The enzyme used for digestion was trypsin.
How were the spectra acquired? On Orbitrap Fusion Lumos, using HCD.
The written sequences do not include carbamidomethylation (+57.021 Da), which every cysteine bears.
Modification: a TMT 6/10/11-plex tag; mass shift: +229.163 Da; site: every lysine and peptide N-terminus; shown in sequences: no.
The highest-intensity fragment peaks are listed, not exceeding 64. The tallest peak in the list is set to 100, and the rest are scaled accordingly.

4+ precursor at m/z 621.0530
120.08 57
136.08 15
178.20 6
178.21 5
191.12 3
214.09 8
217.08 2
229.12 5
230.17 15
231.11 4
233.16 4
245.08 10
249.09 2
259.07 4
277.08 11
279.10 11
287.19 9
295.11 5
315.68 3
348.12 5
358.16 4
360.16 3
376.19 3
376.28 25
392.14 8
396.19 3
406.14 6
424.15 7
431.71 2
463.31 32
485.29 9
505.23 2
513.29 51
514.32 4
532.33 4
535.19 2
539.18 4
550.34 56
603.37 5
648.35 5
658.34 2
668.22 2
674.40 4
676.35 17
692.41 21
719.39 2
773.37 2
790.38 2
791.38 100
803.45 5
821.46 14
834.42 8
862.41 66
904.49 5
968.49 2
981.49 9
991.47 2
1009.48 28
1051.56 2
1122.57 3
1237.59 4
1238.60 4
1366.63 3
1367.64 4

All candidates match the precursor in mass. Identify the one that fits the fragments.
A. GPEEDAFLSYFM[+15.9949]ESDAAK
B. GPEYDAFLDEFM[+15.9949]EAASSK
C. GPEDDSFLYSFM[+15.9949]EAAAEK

Result: B, GPEYDAFLDEFM[+15.9949]EAASSK. Match counts for b and y ions: 3 for A, 15 for B and 3 for C.

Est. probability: 99%
Ions assigned: imm(F) = 120.08, imm(Y) = 136.08, internal DE-CO = 217.08, internal LD = 229.12, whole tag = 230.17, internal DE = 245.08, internal M[+15.9949]E-CO = 249.09, internal M[+15.9949]E-H2O = 259.07, internal M[+15.9949]E = 277.08, internal YD = 279.10, b1 = 287.19, internal FM[+15.9949] = 295.11, internal M[+15.9949]EA = 348.12, internal LDE = 358.16, internal FLD = 376.19, y1 = 376.28, internal DEF = 392.14, internal EFM[+15.9949]-H2O = 406.14, internal EFM[+15.9949] = 424.15, y2 = 463.31, a3 = 485.29, internal FLDE = 505.23, b3 = 513.29, y3-H2O = 532.33, internal DEFM[+15.9949] = 539.18, y3 = 550.34, y4-H2O = 603.37, a4 = 648.35, b4-H2O = 658.34, y5-H2O = 674.40, b4 = 676.35, y5 = 692.41, b5-H2O = 773.37, b5 = 791.38, y6-H2O = 803.45, y6 = 821.46, a6 = 834.42, b6 = 862.41, y7-CH4SO = 904.49, y7 = 968.49, a7 = 981.49, b7-H2O = 991.47, b7 = 1009.48, y8-CH4SO = 1051.56, b8 = 1122.57, b9 = 1237.59, b9 M+1 = 1238.60, b10 = 1366.63, b10 M+1 = 1367.64